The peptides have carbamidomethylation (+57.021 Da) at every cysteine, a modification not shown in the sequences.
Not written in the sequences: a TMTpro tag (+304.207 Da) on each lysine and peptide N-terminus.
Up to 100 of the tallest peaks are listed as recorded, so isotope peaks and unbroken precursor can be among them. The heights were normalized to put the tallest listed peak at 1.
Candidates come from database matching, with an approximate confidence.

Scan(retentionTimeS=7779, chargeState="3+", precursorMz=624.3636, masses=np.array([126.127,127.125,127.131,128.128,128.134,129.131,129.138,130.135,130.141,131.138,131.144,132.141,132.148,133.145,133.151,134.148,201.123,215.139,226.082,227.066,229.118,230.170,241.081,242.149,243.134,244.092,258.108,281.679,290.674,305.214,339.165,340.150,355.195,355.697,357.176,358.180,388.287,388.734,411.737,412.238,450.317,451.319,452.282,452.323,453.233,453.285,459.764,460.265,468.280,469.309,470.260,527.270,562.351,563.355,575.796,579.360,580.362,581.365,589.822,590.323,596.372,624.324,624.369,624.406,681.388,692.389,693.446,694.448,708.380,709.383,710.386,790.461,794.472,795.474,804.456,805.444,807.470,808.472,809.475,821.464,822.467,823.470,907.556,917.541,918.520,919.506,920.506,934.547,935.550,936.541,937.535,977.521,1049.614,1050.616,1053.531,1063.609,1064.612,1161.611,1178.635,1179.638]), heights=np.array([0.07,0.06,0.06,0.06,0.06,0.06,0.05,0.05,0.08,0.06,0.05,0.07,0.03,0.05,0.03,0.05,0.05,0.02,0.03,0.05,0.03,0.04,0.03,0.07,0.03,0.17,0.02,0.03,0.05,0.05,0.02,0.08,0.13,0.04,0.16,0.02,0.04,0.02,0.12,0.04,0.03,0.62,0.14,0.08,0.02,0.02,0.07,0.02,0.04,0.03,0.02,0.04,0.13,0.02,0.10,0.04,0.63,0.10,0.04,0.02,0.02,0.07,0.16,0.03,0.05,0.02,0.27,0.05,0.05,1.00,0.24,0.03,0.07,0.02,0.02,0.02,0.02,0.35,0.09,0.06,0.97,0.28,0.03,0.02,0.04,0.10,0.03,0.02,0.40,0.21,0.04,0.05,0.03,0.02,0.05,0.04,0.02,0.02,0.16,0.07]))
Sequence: FQELLQDLEK
Confidence: almost certain
Calculated monoisotopic mass: 1870.0697 Da
Precursor error: -0.4 ppm
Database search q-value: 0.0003
Protein's organism: Homo sapiens
Measured neutral mass: 1870.069 Da
Ions assigned: reporter ion at 126.127, reporter ion at 127.125, reporter ion at 127.131, reporter ion at 128.128, reporter ion at 128.134, reporter ion at 129.131, reporter ion at 129.138, reporter ion at 130.135, reporter ion at 130.141, reporter ion at 131.138, reporter ion at 131.144, reporter ion at 132.141, reporter ion at 132.148, reporter ion at 133.145, reporter ion at 133.151, reporter ion at 134.148, internal DL-CO at 201.123, internal EL-CO at 215.139, internal DL at 229.118, internal LQ at 242.149, internal EL at 243.134, internal QD at 244.092, internal QE at 258.108, y2-H2O++ at 281.679, cleaved tag at 305.214, internal LQD at 357.176, internal LQD isotope at 358.180, y1 at 451.319, b1 at 452.282, y1 isotope at 452.323, b1 isotope at 453.285, y5-H2O++ at 459.764, y5-H2O++ isotope at 460.265, internal LLQD at 470.260, y2-H2O at 562.351, y2-H2O isotope at 563.355, y2 at 580.362, y2 isotope at 581.365, a3 at 681.388, y3 at 693.446, y3 isotope at 694.448, b3 at 709.383, b3 isotope at 710.386, y4-H2O at 790.461, a4 at 794.472, a4 isotope at 795.474, b4-H2O at 804.456, b4-NH3 at 805.444, y4 at 808.472, y4 isotope at 809.475, b4 at 822.467, b4 isotope at 823.470, a5 at 907.556, b5-H2O at 917.541, b5-NH3 at 918.520, y5-NH3 at 919.506, y5-NH3 isotope at 920.506, b5 at 935.550, y6 at 1049.614, y6 isotope at 1050.616, b6 at 1063.609, b6 isotope at 1064.612, b7-NH3 at 1161.611, b7 at 1178.635, b7 isotope at 1179.638

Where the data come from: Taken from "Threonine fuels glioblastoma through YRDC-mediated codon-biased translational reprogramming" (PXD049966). In terms of species, the sample is from Homo sapiens. Recorded for this sample: strain: GSC456; material: glioblastoma stem cells; health: glioblastoma; fraction: 04. Digestion of the proteins employed trypsin. Mass spectrometer: Orbitrap Fusion Lumos. Fragmentation method: HCD.